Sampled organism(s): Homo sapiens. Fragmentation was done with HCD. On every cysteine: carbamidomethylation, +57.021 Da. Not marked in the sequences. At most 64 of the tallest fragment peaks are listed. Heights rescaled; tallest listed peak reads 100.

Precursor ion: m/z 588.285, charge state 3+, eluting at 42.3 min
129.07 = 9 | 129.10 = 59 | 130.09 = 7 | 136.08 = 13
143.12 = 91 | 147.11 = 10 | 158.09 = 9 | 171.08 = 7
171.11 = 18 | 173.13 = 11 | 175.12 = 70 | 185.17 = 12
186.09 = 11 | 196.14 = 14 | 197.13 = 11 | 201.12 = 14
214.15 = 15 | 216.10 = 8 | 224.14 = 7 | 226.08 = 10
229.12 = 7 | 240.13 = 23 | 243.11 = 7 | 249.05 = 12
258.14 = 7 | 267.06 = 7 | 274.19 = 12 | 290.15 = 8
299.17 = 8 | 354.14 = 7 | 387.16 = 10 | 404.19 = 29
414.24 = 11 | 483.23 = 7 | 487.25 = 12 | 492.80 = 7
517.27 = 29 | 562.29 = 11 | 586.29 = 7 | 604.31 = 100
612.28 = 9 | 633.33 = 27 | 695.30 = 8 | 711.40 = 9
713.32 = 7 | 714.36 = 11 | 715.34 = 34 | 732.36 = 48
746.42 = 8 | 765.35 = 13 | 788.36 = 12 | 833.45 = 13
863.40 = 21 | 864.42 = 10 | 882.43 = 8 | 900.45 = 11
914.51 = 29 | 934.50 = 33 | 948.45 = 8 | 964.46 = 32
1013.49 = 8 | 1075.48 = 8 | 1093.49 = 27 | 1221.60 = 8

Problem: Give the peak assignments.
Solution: 143.12 [a2] | 158.09 [y1-NH3] | 171.11 [b2] | 173.13 [internal SL-CO] | 175.12 [y1] | 201.12 [internal SL] | 216.10 [internal QS] | 240.13 [internal EK-H2O] | 243.11 [internal QN] | 258.14 [internal EK] | 290.15 [y2] | 299.17 [b3] | 387.16 [y3-NH3] | 404.19 [y3] | 517.27 [y4] | 586.29 [y5-H2O] | 604.31 [y5] | 714.36 [y6-H2O] | 715.34 [y6-NH3] | 732.36 [y6] | 788.36 [y13-NH3++] | 863.40 [y7] | 882.43 [b8-H2O] | 900.45 [b8] | 964.46 [y8] | 1075.48 [y9-H2O] | 1093.49 [y9] | 1221.60 [y10]

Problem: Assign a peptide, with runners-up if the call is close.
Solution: GIQNEKETMQSLNDR [0.99]

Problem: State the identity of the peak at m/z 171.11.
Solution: m/z 171.11 is due to b2, that is, the first 2 residues (GI), charge 1+.

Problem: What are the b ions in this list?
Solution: b2, b3 and b8.

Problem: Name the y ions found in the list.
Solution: y1, y2, y3, y4, y5, y6, y7, y8, y9 and y10.